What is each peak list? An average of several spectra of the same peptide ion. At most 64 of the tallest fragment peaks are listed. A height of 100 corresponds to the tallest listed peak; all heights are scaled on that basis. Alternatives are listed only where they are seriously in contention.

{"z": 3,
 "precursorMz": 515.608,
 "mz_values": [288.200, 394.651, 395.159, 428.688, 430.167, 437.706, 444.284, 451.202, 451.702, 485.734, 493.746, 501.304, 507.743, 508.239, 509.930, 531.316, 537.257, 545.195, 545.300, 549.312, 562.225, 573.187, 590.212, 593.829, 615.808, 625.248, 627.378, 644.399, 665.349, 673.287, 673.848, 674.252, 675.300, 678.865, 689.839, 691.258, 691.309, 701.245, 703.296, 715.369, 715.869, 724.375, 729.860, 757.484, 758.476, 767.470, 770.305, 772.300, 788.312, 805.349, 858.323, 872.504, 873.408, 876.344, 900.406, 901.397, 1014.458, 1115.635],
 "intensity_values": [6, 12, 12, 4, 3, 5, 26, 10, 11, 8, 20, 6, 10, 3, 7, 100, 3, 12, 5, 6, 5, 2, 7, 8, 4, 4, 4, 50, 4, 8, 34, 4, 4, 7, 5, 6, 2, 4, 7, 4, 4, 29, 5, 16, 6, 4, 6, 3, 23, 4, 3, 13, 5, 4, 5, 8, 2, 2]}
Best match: PTC(cam)ADKDLLSGVIR, probability 99%
Theoretical neutral mass: 1543.8028 Da; Share of listed intensity explained: 71%
Fragment assignments:
  288.200 y2+
  444.284 y4+
  531.316 y5+
  644.399 y6+
  757.484 y7+
  872.504 y8+
  1115.635 y10+
  593.829 y11++
  673.848 y12++
  724.375 y13++
  430.167 b4+
  545.195 b5+
  673.287 b6+
  788.312 b7+
  901.397 b8+
  451.202 b8++
  1014.458 b9+
  507.743 b9++
  627.378 y6-NH3+
  549.312 y10-H2O++
  715.369 y13-H2O++
  715.869 y13-NH3++
  770.305 b7-H2O+
  873.408 a8+
  509.930 precursor-NH3+++
  451.702 b8++ isotope
  508.239 b9++ isotope
  758.476 y7+ isotope

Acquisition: Sample from Zea mays. Fragmentation = CID.